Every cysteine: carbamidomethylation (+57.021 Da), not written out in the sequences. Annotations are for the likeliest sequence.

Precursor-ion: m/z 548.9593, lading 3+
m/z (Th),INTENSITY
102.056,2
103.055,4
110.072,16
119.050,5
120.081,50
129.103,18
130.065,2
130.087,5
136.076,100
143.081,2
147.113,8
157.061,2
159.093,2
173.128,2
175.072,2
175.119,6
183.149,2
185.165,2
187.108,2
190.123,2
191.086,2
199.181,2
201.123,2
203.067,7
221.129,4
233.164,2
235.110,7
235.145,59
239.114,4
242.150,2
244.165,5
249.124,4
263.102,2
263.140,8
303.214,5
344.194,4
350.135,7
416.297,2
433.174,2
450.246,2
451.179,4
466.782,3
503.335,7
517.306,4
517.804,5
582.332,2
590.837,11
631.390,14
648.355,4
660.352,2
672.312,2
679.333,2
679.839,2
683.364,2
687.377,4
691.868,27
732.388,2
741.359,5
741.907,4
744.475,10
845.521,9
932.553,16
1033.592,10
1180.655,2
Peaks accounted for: imm(F) 120.081, y1-H2O 129.103, y1-NH3 130.087, imm(Y) 136.076, y1 147.113, internal SI-CO 173.128, internal SD-CO 175.072, internal VS 187.108, internal SI 201.123, internal SD 203.067, internal FT-CO 221.129, internal DF-CO 235.110, a2 235.145, internal LQ 242.150, internal FT 249.124, internal DF 263.102, b2 263.140, y2 303.214, internal SDF 350.135, y3 416.297, internal SDFT 451.179, y8^2 466.782, y4 503.335, y9^2 517.306, y9^2 isotope 517.804, y10-NH3^2 582.332, y10^2 590.837, y5 631.390, y11^2 648.355, y12-NH3^2 683.364, y12^2 691.868, y13-H2O^2 732.388, b13-NH3^2 741.359, y6 744.475, y7 845.521, y8 932.553, y9 1033.592, y10 1180.655
Interpretation: YVSDFTSTLQSIRK [99%]
Modified residues: none | Elemental formula: C73H117N19O24 | Theoretical neutral mass: 1643.8519 Da | Precursor mass error: +2.5 ppm | Explained intensity: 84% | Source protein: Conserved oligomeric Golgi complex subunit 7 (COG7, P83436) | Protein positions: 432-445 | Organism: Homo sapiens | Order taken from the database: Y1-V2

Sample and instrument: The material is from Homo sapiens. HLA class I peptidomes were profiled by immunoprecipitation and LC-MS/MS across several cancer cell lines and primary fibroblasts to examine how protein abundance and turnover shape antigen presentation. Peptides from multiple allelic binding specificities were identified, and binding motifs were determined. Experimental condition: material: cells; extract: HLA class I bound peptides (immunoprecipitation); fraction: SCX fraction 3. The data were collected using HCD fragmentation.